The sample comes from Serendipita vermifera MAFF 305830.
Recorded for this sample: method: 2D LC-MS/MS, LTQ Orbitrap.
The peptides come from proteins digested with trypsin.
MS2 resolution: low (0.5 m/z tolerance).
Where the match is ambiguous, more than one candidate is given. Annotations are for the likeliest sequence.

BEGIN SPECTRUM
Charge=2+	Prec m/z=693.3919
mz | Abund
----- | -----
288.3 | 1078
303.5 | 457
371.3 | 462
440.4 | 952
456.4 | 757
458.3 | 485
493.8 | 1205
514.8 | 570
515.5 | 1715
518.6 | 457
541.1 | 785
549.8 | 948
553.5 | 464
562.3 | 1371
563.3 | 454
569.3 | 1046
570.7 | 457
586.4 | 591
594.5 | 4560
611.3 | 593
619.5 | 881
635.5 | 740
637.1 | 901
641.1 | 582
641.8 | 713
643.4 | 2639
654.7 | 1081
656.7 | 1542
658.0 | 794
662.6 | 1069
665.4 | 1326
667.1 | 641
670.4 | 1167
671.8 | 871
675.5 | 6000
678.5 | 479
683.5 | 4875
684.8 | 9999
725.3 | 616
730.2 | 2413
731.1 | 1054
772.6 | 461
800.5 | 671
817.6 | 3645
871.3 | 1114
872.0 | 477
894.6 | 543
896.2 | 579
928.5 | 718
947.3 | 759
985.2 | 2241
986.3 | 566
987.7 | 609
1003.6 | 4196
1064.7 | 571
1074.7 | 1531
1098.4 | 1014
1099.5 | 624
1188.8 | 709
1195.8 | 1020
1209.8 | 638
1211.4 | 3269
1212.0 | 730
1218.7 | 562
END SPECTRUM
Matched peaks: 288.3 y2, 440.4 b5, 515.5 y4, 569.3 b6, 586.4 y5, 594.5 y12++, 643.4 y6, 684.8 precursor-H2O++, 725.3 b8-H2O, 730.2 y7, 731.1 y7 13C, 817.6 y8, 871.3 b10, 928.5 y9-H2O, 1003.6 y10, 1074.7 y11, 1098.4 b12, 1099.5 b12 13C, 1211.4 b13
Possible sequences:
* VVLAGQ[Deamidated]SSGANIIR | secure
Elemental formula: C59H104N18O20; Monoisotopic mass: 1384.7674 Da; Error: +1.3 ppm; Intensity explained: 49%; Bond coverage: 11 of 13; Protein match: Carboxylesterase type B domain-containing protein (M408DRAFT_14228, A0A0C3BPZ3); Neutral mass: 1384.769 Da